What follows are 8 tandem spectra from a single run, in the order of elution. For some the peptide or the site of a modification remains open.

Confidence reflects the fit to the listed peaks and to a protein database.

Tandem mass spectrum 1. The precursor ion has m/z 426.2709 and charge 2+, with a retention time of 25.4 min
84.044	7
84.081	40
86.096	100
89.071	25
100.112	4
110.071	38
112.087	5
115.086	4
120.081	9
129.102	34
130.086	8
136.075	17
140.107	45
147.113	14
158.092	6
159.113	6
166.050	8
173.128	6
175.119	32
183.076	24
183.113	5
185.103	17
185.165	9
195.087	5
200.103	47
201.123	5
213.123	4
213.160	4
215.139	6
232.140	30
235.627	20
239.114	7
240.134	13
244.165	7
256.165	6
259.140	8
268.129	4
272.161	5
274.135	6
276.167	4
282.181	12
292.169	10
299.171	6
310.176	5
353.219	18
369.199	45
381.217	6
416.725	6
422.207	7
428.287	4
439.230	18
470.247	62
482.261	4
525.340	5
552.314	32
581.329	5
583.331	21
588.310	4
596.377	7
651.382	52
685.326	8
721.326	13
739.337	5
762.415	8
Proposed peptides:
1. AK[Propionyl]APK[Propionyl]PK (prob. 0.40)
Fragment matches:
84.044	7	none
84.081	40	immonium K-NH3
86.096	100	none
89.071	25	none
100.112	4	none
110.071	38	none
112.087	5	none
115.086	4	none
120.081	9	none
129.102	34	y(1)-H2O
130.086	8	y(1)-NH3
136.075	17	none
140.107	45	none
147.113	14	y(1)
158.092	6	none
159.113	6	none
166.050	8	none
173.128	6	none
175.119	32	none
183.076	24	none
183.113	5	none
185.103	17	none
185.165	9	none
195.087	5	none
200.103	47	none
201.123	5	none
213.123	4	none
213.160	4	none
215.139	6	none
232.140	30	none
235.627	20	none
239.114	7	none
240.134	13	none
244.165	7	y(2)
256.165	6	b(2)
259.140	8	none
268.129	4	none
272.161	5	none
274.135	6	none
276.167	4	none
282.181	12	none
292.169	10	none
299.171	6	none
310.176	5	b(3)-NH3
353.219	18	b(6)(2+)
369.199	45	none
381.217	6	none
416.725	6	none
422.207	7	none
428.287	4	y(3)
439.230	18	none
470.247	62	none
482.261	4	none
525.340	5	y(4)
552.314	32	none
581.329	5	none
583.331	21	none
588.310	4	none
596.377	7	y(5)
651.382	52	none
685.326	8	none
721.326	13	none
739.337	5	none
762.415	8	none

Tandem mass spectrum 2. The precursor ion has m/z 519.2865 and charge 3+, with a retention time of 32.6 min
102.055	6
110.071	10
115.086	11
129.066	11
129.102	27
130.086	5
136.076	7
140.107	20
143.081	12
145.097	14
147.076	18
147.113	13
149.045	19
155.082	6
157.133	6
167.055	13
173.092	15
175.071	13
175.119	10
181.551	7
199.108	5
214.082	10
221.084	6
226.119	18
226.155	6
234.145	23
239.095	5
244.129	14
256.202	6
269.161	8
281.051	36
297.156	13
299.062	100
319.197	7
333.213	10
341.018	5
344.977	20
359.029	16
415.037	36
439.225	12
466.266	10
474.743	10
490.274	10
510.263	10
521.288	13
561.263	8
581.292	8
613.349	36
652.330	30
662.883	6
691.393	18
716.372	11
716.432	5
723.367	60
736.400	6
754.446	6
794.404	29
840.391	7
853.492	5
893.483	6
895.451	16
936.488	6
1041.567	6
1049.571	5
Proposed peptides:
1. SSGVK[Propionyl]STHQAAIVSK (prob. 0.90)
Monoisotopic mass: 1554.8366 Da; Backbone bonds with an ion: 10 of 14
Fragment matches:
102.055	6	none
110.071	10	immonium H
115.086	11	none
129.066	11	none
129.102	27	y(1)-H2O
130.086	5	y(1)-NH3
136.076	7	none
140.107	20	none
143.081	12	none
145.097	14	none
147.076	18	a(2)
147.113	13	y(1)
149.045	19	none
155.082	6	none
157.133	6	none
167.055	13	none
173.092	15	none
175.071	13	b(2)
175.119	10	none
181.551	7	none
199.108	5	none
214.082	10	b(3)-H2O
221.084	6	none
226.119	18	internal SGV-H2O
226.155	6	none
234.145	23	y(2)
239.095	5	none
244.129	14	internal SGV
256.202	6	none
269.161	8	none
281.051	36	none
297.156	13	none
299.062	100	none
319.197	7	none
333.213	10	y(3)
341.018	5	none
344.977	20	none
359.029	16	none
415.037	36	none
439.225	12	none
466.266	10	none
474.743	10	none
490.274	10	y(14)(3+)
510.263	10	internal K[Propionyl]STH
521.288	13	y(10)(2+)
561.263	8	none
581.292	8	none
613.349	36	y(11)(2+)
652.330	30	none
662.883	6	y(12)(2+)
691.393	18	y(13)(2+)
716.372	11	none
716.432	5	y(7)
723.367	60	none
736.400	6	none
754.446	6	none
794.404	29	none
840.391	7	none
853.492	5	y(8)
893.483	6	none
895.451	16	none
936.488	6	none
1041.567	6	y(10)
1049.571	5	none

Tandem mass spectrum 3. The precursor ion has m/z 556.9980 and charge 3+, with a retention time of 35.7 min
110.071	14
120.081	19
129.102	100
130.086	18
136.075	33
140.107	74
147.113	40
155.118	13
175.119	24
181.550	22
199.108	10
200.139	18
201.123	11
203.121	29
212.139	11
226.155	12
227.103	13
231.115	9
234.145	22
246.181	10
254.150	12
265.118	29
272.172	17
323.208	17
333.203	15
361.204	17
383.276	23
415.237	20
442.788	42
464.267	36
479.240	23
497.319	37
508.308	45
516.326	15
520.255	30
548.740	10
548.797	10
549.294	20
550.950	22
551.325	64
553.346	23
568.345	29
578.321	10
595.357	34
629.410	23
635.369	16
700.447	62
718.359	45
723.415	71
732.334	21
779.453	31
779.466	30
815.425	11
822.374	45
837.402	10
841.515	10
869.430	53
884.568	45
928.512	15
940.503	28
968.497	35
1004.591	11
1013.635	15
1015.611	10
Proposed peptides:
1. LSAKPAPPK[Propionyl]PEPKPR (prob. 0.85)
Monoisotopic mass: 1667.9723 Da; Backbone bonds with an ion: 8 of 14
Fragment matches:
110.071	14	none
120.081	19	none
129.102	100	none
130.086	18	none
136.075	33	none
140.107	74	none
147.113	40	none
155.118	13	none
175.119	24	y(1)
181.550	22	none
199.108	10	none
200.139	18	none
201.123	11	b(2)
203.121	29	none
212.139	11	none
226.155	12	none
227.103	13	none
231.115	9	none
234.145	22	none
246.181	10	none
254.150	12	b(3)-H2O
265.118	29	none
272.172	17	y(2)
323.208	17	none
333.203	15	b(7)(2+)
361.204	17	none
383.276	23	none
415.237	20	none
442.788	42	none
464.267	36	none
479.240	23	none
497.319	37	y(4)
508.308	45	none
516.326	15	none
520.255	30	none
548.740	10	none
548.797	10	none
549.294	20	none
550.950	22	none
551.325	64	y(9)(2+)
553.346	23	none
568.345	29	b(6)
578.321	10	b(11)-NH3(2+)
595.357	34	none
629.410	23	none
635.369	16	b(12)(2+)
700.447	62	none
718.359	45	none
723.415	71	y(6)
732.334	21	none
779.453	31	none
779.466	30	none
815.425	11	none
822.374	45	none
837.402	10	none
841.515	10	none
869.430	53	none
884.568	45	none
928.512	15	none
940.503	28	none
968.497	35	none
1004.591	11	y(8)
1013.635	15	none
1015.611	10	none

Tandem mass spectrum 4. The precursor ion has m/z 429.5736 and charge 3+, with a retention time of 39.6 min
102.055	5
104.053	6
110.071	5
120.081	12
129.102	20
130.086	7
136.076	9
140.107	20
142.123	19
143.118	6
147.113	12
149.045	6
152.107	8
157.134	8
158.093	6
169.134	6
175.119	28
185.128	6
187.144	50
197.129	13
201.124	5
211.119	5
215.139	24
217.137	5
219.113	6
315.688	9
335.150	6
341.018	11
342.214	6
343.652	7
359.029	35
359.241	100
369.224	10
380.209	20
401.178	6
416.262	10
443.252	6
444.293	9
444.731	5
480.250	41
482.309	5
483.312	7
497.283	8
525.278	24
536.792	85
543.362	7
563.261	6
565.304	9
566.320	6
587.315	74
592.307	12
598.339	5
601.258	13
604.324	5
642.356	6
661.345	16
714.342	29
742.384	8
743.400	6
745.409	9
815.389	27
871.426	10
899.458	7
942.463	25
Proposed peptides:
1. LTIAEERDK[Propionyl]R (prob. 0.90)
Monoisotopic mass: 1285.6990 Da; Backbone bonds with an ion: 8 of 9
Fragment matches:
102.055	5	immonium E
104.053	6	none
110.071	5	none
120.081	12	none
129.102	20	none
130.086	7	none
136.076	9	none
140.107	20	none
142.123	19	none
143.118	6	none
147.113	12	none
149.045	6	none
152.107	8	none
157.134	8	internal IA-CO
158.093	6	y(1)-NH3
169.134	6	none
175.119	28	y(1)
185.128	6	internal IA
187.144	50	a(2)
197.129	13	b(2)-H2O
201.124	5	none
211.119	5	none
215.139	24	b(2)
217.137	5	none
219.113	6	none
315.688	9	y(4)(2+)
335.150	6	none
341.018	11	none
342.214	6	y(2)-NH3
343.652	7	none
359.029	35	none
359.241	100	y(2)
369.224	10	none
380.209	20	y(5)(2+)
401.178	6	internal ERD
416.262	10	none
443.252	6	none
444.293	9	none
444.731	5	y(6)(2+)
480.250	41	y(7)(2+)
482.309	5	none
483.312	7	none
497.283	8	none
525.278	24	none
536.792	85	y(8)(2+)
543.362	7	none
563.261	6	none
565.304	9	none
566.320	6	none
587.315	74	y(9)(2+)
592.307	12	none
598.339	5	none
601.258	13	none
604.324	5	none
642.356	6	none
661.345	16	none
714.342	29	none
742.384	8	y(5)-NH3
743.400	6	none
745.409	9	none
815.389	27	none
871.426	10	y(6)-NH3
899.458	7	none
942.463	25	y(7)-NH3

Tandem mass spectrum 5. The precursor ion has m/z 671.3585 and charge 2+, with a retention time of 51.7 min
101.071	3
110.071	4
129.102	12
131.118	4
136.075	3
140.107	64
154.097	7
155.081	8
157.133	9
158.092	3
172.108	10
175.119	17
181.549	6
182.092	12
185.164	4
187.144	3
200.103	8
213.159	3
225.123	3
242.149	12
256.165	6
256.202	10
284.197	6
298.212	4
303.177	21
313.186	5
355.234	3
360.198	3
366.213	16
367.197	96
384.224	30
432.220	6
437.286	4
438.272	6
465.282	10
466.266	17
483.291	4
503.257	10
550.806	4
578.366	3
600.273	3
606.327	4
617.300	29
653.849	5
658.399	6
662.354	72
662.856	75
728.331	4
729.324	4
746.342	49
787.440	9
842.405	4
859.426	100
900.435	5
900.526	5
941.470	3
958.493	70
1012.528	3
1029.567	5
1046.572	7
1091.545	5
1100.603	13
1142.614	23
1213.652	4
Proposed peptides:
1. QAK[Propionyl]VLENAEGAR (prob. 0.90)
Monoisotopic mass: 1340.7048 Da; Backbone bonds with an ion: 10 of 11
Fragment matches:
101.071	3	a(1)
110.071	4	none
129.102	12	none
131.118	4	none
136.075	3	none
140.107	64	none
154.097	7	none
155.081	8	none
157.133	9	none
158.092	3	y(1)-NH3
172.108	10	a(2)
175.119	17	y(1)
181.549	6	none
182.092	12	b(2)-H2O
185.164	4	internal VL-CO
187.144	3	none
200.103	8	b(2)
213.159	3	internal VL
225.123	3	none
242.149	12	none
256.165	6	internal AK[Propionyl]
256.202	10	internal K[Propionyl]V-CO
284.197	6	internal K[Propionyl]V
298.212	4	none
303.177	21	y(3)
313.186	5	none
355.234	3	internal AK[Propionyl]V
360.198	3	none
366.213	16	b(3)-H2O
367.197	96	b(3)-NH3
384.224	30	b(3)
432.220	6	y(4)
437.286	4	none
438.272	6	none
465.282	10	b(4)-H2O
466.266	17	b(4)-NH3
483.291	4	b(4)
503.257	10	y(5)
550.806	4	none
578.366	3	b(5)-H2O
600.273	3	y(6)-NH3
606.327	4	none
617.300	29	y(6)
653.849	5	none
658.399	6	none
662.354	72	precursor-H2O(2+)
662.856	75	precursor-H2O(2+) 13C
728.331	4	y(7)-H2O
729.324	4	none
746.342	49	y(7)
787.440	9	none
842.405	4	y(8)-NH3
859.426	100	y(8)
900.435	5	none
900.526	5	none
941.470	3	y(9)-NH3
958.493	70	y(9)
1012.528	3	none
1029.567	5	none
1046.572	7	none
1091.545	5	none
1100.603	13	none
1142.614	23	y(10)
1213.652	4	y(11)

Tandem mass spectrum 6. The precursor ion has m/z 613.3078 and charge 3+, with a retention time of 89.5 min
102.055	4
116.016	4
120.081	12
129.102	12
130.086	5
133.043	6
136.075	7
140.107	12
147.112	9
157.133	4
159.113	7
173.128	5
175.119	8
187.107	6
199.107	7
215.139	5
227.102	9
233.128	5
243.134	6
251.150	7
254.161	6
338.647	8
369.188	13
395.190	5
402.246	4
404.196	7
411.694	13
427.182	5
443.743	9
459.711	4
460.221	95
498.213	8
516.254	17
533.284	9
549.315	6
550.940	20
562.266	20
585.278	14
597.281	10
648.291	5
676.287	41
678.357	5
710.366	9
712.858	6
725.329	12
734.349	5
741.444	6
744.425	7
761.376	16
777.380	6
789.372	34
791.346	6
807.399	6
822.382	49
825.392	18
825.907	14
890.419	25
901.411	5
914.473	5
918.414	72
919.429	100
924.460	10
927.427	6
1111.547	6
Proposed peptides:
1. VSPEEAIK[Propionyl]C[Carbamidomethyl]EDKFTK as its M+1 isotope (prob. 0.30)
2. VSPEEAIKC[Carbamidomethyl]EDK[Propionyl]FTK as its M+1 isotope (prob. 0.10)
Fragment matches (best match):
102.055	4	immonium E
116.016	4	none
120.081	12	immonium F
129.102	12	y(1)-H2O
130.086	5	y(1)-NH3
133.043	6	immonium C(cam)
136.075	7	none
140.107	12	none
147.112	9	y(1)
157.133	4	none
159.113	7	a(2)
173.128	5	none
175.119	8	none
187.107	6	b(2)
199.107	7	none
215.139	5	none
227.102	9	none
233.128	5	none
243.134	6	none
251.150	7	none
254.161	6	none
338.647	8	none
369.188	13	none
395.190	5	b(4)-H2O
402.246	4	none
404.196	7	none
411.694	13	none
427.182	5	none
443.743	9	none
459.711	4	none
460.221	95	none
498.213	8	none
516.254	17	none
533.284	9	none
549.315	6	none
550.940	20	y(13)(3+)
562.266	20	none
585.278	14	none
597.281	10	none
648.291	5	none
676.287	41	none
678.357	5	none
710.366	9	none
712.858	6	y(11)(2+)
725.329	12	none
734.349	5	none
741.444	6	none
744.425	7	none
761.376	16	none
777.380	6	y(12)(2+)
789.372	34	none
791.346	6	none
807.399	6	none
822.382	49	none
825.392	18	none
825.907	14	y(13)(2+)
890.419	25	none
901.411	5	none
914.473	5	none
918.414	72	none
919.429	100	none
924.460	10	none
927.427	6	y(7)
1111.547	6	y(8)

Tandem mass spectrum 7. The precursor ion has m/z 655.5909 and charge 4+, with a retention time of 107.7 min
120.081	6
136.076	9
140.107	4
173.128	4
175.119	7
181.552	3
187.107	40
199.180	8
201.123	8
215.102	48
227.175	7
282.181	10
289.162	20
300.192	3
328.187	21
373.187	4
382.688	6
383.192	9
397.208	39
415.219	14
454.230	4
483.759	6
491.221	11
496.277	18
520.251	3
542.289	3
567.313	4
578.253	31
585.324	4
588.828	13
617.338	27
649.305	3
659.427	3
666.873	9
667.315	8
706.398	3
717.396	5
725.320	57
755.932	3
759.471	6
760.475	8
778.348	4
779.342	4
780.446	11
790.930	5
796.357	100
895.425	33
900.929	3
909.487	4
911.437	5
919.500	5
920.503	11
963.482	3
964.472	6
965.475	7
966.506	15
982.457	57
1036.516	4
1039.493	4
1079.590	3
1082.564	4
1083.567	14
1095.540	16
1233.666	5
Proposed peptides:
1. GQHVTGSPFQFTVGPLGEGGAHK[Propionyl]VR (prob. 0.85)
Monoisotopic mass: 2618.3354 Da; Backbone bonds with an ion: 13 of 24
Fragment matches:
120.081	6	immonium F
136.076	9	none
140.107	4	none
173.128	4	none
175.119	7	y(1)
181.552	3	none
187.107	40	none
199.180	8	none
201.123	8	none
215.102	48	none
227.175	7	none
282.181	10	none
289.162	20	none
300.192	3	none
328.187	21	none
373.187	4	none
382.688	6	b(8)(2+)
383.192	9	none
397.208	39	none
415.219	14	none
454.230	4	none
483.759	6	y(9)(2+)
491.221	11	none
496.277	18	none
520.251	3	b(10)(2+)
542.289	3	none
567.313	4	none
578.253	31	none
585.324	4	none
588.828	13	y(11)(2+)
617.338	27	y(12)(2+)
649.305	3	b(7)-H2O
659.427	3	none
666.873	9	y(13)(2+)
667.315	8	b(7)
706.398	3	y(6)-NH3
717.396	5	y(14)(2+)
725.320	57	none
755.932	3	none
759.471	6	none
760.475	8	none
778.348	4	none
779.342	4	none
780.446	11	y(7)
790.930	5	y(15)(2+)
796.357	100	none
895.425	33	none
900.929	3	none
909.487	4	y(8)
911.437	5	b(9)
919.500	5	none
920.503	11	none
963.482	3	none
964.472	6	none
965.475	7	none
966.506	15	y(9)
982.457	57	none
1036.516	4	none
1039.493	4	b(10)
1079.590	3	y(10)
1082.564	4	none
1083.567	14	none
1095.540	16	none
1233.666	5	y(12)

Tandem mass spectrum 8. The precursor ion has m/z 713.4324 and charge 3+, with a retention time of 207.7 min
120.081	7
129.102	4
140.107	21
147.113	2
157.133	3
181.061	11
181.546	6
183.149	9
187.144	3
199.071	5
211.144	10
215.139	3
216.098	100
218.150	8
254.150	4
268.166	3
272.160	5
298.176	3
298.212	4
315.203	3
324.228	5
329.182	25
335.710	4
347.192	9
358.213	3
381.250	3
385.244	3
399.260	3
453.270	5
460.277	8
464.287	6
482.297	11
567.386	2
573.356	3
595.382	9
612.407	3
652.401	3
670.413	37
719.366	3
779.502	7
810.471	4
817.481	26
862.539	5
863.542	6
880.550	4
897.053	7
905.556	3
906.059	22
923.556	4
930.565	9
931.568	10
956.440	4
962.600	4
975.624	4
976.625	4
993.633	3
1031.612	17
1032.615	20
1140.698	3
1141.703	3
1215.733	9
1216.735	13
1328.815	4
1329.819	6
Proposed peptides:
1. SQIPLSK[Propionyl]IK[Propionyl]TLFPLIEAK (prob. 0.90)
Monoisotopic mass: 2137.2762 Da; Backbone bonds with an ion: 13 of 17
Fragment matches:
120.081	7	immonium F
129.102	4	y(1)-H2O
140.107	21	none
147.113	2	y(1)
157.133	3	none
181.061	11	none
181.546	6	none
183.149	9	internal IP-CO
187.144	3	internal TL-CO
199.071	5	b(2)-NH3
211.144	10	internal IP
215.139	3	internal TL
216.098	100	b(2)
218.150	8	y(2)
254.150	4	internal SK[Propionyl]-H2O
268.166	3	none
272.160	5	internal SK[Propionyl]
298.176	3	internal PLS
298.212	4	internal K[Propionyl]I
315.203	3	none
324.228	5	internal IPL
329.182	25	b(3)
335.710	4	y(6)(2+)
347.192	9	y(3)
358.213	3	internal LFP
381.250	3	internal IK[Propionyl]T-H2O
385.244	3	internal LSK[Propionyl]
399.260	3	internal IK[Propionyl]T
453.270	5	internal PLIE
460.277	8	y(4)
464.287	6	none
482.297	11	internal PLSK[Propionyl]
567.386	2	none
573.356	3	y(5)
595.382	9	internal PLSK[Propionyl]I
612.407	3	none
652.401	3	y(6)-H2O
670.413	37	y(6)
719.366	3	none
779.502	7	internal PLSK[Propionyl]IK[Propionyl]
810.471	4	b(7)
817.481	26	y(7)
862.539	5	none
863.542	6	none
880.550	4	none
897.053	7	none
905.556	3	y(15)(2+)
906.059	22	none
923.556	4	b(8)
930.565	9	y(8)
931.568	10	y(8) 13C
956.440	4	none
962.600	4	none
975.624	4	none
976.625	4	none
993.633	3	none
1031.612	17	y(9)
1032.615	20	y(9) 13C
1140.698	3	none
1141.703	3	none
1215.733	9	y(10)
1216.735	13	y(10) 13C
1328.815	4	y(11)
1329.819	6	y(11) 13C

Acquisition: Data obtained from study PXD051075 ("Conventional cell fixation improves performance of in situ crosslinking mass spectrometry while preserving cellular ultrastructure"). Species in the dataset: Escherichia coli and Homo sapiens. Protein digestion was performed with trypsin. Mass spectrometer Orbitrap Eclipse, fragmentation HCD.